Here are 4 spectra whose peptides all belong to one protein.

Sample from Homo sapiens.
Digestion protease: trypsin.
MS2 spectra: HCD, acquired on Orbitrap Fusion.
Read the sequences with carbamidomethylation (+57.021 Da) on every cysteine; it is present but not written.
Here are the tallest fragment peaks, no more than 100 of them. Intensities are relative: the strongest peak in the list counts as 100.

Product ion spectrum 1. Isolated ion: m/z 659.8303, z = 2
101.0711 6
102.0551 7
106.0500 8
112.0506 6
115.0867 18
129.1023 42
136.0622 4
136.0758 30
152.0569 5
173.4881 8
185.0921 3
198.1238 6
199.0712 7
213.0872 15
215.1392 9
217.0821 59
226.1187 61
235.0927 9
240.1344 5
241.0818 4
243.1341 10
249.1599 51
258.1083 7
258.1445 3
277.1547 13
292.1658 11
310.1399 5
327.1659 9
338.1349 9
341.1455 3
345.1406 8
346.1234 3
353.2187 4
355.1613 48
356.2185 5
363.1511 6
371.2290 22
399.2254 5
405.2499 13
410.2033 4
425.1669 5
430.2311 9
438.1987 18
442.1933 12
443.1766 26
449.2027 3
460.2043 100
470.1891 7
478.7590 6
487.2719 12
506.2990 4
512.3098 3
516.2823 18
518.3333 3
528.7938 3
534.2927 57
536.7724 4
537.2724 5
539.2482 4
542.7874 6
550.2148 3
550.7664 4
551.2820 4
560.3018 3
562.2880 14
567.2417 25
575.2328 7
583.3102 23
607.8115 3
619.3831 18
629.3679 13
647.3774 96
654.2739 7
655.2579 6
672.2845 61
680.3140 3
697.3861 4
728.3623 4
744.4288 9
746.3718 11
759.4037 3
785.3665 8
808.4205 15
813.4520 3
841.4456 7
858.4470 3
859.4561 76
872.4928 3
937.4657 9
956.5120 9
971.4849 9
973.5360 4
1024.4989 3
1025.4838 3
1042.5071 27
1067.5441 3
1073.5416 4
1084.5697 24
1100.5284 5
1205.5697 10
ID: LYKELPDPQES, probability 0.99
Fragment annotation: y_4 (460.2043), b_5 (647.3774), b_7 (859.4561), y_6 (672.2845), internal PQ (226.1187), y_2-H2O (217.0821), b_4 (534.2927), a_2 (249.1599), internal PQE (355.1613), Y immonium (136.0758), y_9 (1042.5071), y_4-NH3 (443.1766), internal PDPQE (567.2417), b_9 (1084.5697), internal KEL (371.2290), internal PDPQ (438.1987), b_4-H2O (516.2823), a_5 (619.3831), internal PD (213.0872), b_2 (277.1547), b_5-H2O (629.3679), b_3 (405.2499), y_4-H2O (442.1933), internal YK (292.1658), internal EL (243.1341), y_10 (1205.5697), b_7(2+) (430.2311), internal EL-CO (215.1392), b_6 (744.4288), b_8 (956.5120), y_2 (235.0927), y_7 (785.3665), y_1 (106.0500), y_3-H2O (345.1406), b_7-H2O (841.4456), internal QE (258.1083), y_6-H2O (654.2739), internal DPQE (470.1891), y_5 (575.2328), E immonium (102.0551), b_8(2+) (478.7590), y_3 (363.1511), b_9(2+) (542.7874), internal PQ-CO (198.1238), y_6-NH3 (655.2579), Q immonium (101.0711), internal PDP (310.1399), internal KE-H2O (240.1344), a_4 (506.2990), internal KEL-H2O (353.2187), internal DPQ (341.1455), internal KE (258.1445), y_3-NH3 (346.1234), y_9-NH3 (1025.4838), internal PD-CO (185.0921), y_9-H2O (1024.4989), b_9-NH3 (1067.5441)

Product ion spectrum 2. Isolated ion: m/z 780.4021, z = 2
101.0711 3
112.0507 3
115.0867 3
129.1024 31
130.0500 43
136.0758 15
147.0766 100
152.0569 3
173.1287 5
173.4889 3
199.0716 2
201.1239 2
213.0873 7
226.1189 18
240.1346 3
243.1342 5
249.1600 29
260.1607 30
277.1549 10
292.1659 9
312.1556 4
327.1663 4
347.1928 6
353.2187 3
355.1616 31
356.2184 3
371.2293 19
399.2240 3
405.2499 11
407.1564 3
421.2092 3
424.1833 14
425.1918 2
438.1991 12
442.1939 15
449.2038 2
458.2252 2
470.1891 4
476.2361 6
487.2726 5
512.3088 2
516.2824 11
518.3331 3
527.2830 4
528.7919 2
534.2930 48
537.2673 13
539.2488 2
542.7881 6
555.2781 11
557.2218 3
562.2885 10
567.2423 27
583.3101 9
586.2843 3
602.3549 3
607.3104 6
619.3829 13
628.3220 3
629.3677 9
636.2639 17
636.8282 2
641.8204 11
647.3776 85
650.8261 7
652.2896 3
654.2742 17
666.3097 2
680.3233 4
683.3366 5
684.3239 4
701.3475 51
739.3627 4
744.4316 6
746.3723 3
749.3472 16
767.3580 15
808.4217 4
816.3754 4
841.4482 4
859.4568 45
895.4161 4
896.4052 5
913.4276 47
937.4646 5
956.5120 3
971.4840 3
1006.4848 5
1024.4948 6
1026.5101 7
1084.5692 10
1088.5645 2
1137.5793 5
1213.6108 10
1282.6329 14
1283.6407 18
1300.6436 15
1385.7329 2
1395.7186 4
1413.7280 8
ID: LYKELPDPQESIQ, probability 0.99
Fragment annotation: y_1 (147.0766), b_5 (647.3776), y_6 (701.3475), b_4 (534.2930), y_8 (913.4276), b_7 (859.4568), y_1-NH3 (130.0500), internal PQE (355.1616), y_2 (260.1607), a_2 (249.1600), internal PDPQE (567.2423), internal KEL (371.2293), y_11 (1283.6407), internal PQ (226.1189), internal PDPQES (654.2742), internal PQES (442.1939), Y immonium (136.0758), b_11 (1300.6436), b_11-H2O (1282.6329), a_5 (619.3829), internal PDPQ (438.1991), internal PQESI (555.2781), b_11-H2O(2+) (641.8204), b_4-H2O (516.2824), b_3 (405.2499), b_9 (1084.5692), b_2 (277.1549), b_10 (1213.6108), b_5-H2O (629.3677), internal YK (292.1659), b_12 (1413.7280), internal PD (213.0873), y_9 (1026.5101), b_11(2+) (650.8261), b_6 (744.4316), y_4 (476.2361), y_3 (347.1928), b_10(2+) (607.3104), b_9(2+) (542.7881), y_2-NH3 (243.1342), y_6-H2O (683.3366), internal SI-CO (173.1287), y_8-NH3 (896.4052), y_8-H2O (895.4161), b_12-H2O (1395.7186), internal DPQE (470.1891), y_6-NH3 (684.3239), b_7-H2O (841.4482), y_7 (816.3754), internal KEL-H2O (353.2187), Q immonium (101.0711), b_8 (956.5120), internal YKE (421.2092), y_5-H2O (586.2843), internal SI (201.1239), a_12 (1385.7329), y_4-H2O (458.2252)

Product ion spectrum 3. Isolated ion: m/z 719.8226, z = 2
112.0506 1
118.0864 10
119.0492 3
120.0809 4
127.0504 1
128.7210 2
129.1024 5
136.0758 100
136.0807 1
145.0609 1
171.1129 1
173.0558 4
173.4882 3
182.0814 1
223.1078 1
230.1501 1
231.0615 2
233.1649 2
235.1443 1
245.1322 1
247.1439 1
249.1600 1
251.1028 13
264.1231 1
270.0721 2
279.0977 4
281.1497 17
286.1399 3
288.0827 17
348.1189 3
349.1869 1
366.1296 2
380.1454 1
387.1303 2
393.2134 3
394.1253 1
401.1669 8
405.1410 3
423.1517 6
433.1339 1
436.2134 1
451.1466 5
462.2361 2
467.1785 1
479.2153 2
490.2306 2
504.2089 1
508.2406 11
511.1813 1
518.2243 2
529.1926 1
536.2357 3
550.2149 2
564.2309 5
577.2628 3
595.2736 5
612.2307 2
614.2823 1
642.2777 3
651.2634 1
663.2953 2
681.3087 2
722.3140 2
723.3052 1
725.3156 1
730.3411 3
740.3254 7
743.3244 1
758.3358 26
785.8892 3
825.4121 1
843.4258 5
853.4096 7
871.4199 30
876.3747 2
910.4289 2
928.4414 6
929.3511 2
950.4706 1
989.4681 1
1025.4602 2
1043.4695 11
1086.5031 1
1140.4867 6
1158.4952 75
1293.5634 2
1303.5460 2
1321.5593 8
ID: KTYDSYLGDDYV, probability 0.99
Fragment annotation: Y immonium (136.0758), b_10 (1158.4952), b_7 (871.4199), b_6 (758.3358), y_2 (281.1497), internal GDD (288.0827), internal SY (251.1028), b_9 (1043.4695), b_4 (508.2406), y_1 (118.0864), b_11 (1321.5593), internal LGDD (401.1669), b_7-H2O (853.4096), b_6-H2O (740.3254), b_10-H2O (1140.4867), b_8 (928.4414), a_7 (843.4258), internal GDDY (451.1466), b_5 (595.2736), internal YD (279.0977), internal GD (173.0558), b_5-H2O (577.2628), a_6 (730.3411), internal LGD (286.1399), internal YDS-H2O (348.1189), b_3 (393.2134), internal DD (231.0615), internal YDS (366.1296), y_6 (681.3087), a_11 (1293.5634), y_5-H2O (550.2149), b_11-H2O (1303.5460), b_9-H2O (1025.4602), internal DSYL (479.2153), b_8-H2O (910.4289), b_4-H2O (490.2306), y_6-H2O (663.2953), internal SY-CO (223.1078), internal TYDS (467.1785), b_2 (230.1501), internal LG (171.1129), internal GD-CO (145.0609), internal YDSY (529.1926), internal TYD (380.1454), b_7(2+) (436.2134), internal DDY (394.1253)

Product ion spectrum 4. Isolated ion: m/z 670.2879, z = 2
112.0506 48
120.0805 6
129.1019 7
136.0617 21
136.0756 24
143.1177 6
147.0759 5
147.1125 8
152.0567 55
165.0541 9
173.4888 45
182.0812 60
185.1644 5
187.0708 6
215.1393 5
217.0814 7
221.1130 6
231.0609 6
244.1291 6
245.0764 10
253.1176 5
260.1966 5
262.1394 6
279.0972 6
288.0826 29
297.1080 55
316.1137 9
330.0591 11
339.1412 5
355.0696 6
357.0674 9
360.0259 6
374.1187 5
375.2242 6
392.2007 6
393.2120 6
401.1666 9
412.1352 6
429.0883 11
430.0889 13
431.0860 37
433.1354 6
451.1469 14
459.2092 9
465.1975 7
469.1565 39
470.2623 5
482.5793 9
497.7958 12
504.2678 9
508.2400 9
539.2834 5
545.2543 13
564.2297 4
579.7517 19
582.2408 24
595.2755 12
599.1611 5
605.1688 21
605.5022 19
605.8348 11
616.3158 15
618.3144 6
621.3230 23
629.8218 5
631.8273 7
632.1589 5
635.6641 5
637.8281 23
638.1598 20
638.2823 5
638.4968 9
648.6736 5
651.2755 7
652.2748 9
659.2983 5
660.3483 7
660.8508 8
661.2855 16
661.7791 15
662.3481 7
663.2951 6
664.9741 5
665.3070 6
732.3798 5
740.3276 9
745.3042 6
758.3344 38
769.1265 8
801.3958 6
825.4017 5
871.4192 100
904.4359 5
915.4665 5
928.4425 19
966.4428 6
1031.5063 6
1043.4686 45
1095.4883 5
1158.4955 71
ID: KTYDSYLGDDY, probability 0.99
Fragment annotation: b_7 (871.4192), b_10 (1158.4955), y_1 (182.0812), y_2 (297.1080), b_9 (1043.4686), y_4 (469.1565), b_6 (758.3344), internal GDD (288.0826), Y immonium (136.0756), y_5 (582.2408), b_8 (928.4425), b_10(2+) (579.7517), precursor-H2O(2+) (661.2855), precursor-NH3(2+) (661.7791), y_4-H2O (451.1469), b_5 (595.2755), b_6-H2O (740.3276), internal LGDD (401.1666), b_4 (508.2400), y_3 (412.1352), y_2-H2O (279.0972), b_3 (393.2120), y_6 (745.3042), internal DD (231.0609), y_5-H2O (564.2297)

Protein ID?
Serotransferrin (TF, Q29443, Bos taurus).

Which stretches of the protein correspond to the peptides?
LYKELPDPQES (153-163), LYKELPDPQESIQ (153-165), KTYDSYLGDDY (670-680), KTYDSYLGDDYV (670-681).

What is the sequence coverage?
Residue count: 25 covered of 704 total (4%).